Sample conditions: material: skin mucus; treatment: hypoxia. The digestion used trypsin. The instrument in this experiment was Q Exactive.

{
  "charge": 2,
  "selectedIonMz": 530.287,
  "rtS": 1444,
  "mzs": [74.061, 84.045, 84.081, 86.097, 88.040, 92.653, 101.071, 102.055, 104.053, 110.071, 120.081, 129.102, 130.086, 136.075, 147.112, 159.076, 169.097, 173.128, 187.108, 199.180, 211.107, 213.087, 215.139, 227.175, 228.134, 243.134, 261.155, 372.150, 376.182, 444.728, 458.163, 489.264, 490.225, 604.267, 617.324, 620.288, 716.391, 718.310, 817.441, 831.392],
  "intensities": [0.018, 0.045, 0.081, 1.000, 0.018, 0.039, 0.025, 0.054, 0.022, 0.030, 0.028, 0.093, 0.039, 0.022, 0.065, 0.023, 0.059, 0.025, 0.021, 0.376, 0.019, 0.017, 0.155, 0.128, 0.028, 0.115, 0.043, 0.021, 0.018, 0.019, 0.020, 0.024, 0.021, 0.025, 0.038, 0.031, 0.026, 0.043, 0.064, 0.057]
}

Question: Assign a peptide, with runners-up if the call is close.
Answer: LETVQNEVK (confident, 99%)

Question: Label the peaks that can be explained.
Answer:
86.10,immonium L/I
215.14,a2
243.13,b2
129.10,y1-H2O
84.08,immonium K-NH3
147.11,y1
817.44,y7
102.06,immonium E
84.05,immonium E-H2O
130.09,y1-NH3
617.32,y5
228.13,internal VQ
716.39,y6
101.07,immonium Q
489.26,y4
372.15,internal QNE
74.06,immonium T

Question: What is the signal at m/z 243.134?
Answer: The ion observed at m/z 243.134 is b2. It represents the first 2 residues (LE), charge 1+.

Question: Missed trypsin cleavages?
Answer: No site was missed.

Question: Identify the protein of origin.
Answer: Si:ch211-243g18.2 (si:ch211-243g18.2, A0A671XZM5), residues 267 to 275.

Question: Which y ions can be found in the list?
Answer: y1, y4, y5, y6 and y7.